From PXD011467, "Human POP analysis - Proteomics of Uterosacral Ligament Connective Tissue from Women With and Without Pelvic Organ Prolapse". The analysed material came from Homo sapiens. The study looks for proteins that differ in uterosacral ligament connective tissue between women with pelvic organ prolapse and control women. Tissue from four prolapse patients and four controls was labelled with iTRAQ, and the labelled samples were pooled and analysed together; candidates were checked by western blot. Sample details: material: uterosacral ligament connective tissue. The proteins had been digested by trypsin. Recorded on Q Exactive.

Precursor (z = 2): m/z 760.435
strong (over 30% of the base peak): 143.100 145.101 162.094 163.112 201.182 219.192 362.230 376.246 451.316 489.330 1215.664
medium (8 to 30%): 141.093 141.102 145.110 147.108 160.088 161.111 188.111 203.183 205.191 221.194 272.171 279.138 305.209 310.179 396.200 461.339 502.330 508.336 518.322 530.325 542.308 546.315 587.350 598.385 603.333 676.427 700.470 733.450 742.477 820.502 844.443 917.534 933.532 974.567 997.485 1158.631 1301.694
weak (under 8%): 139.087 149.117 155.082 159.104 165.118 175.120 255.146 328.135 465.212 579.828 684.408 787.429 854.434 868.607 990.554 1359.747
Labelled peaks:
362.23: b(1)
451.32: y(1)
305.21: tag ion
676.43: y(4)
733.45: y(5)
508.34: y(2)
546.32: b(3)
603.33: b(4)
1158.63: y(10)
917.53: y(7)
518.32: a(3)
844.44: b(7)
974.57: y(8)
787.43: b(6)
579.83: y(10)²⁺
Peptide: (+304.21)-GP(+15.99)AGPSGPAGK(+304.21) [70%]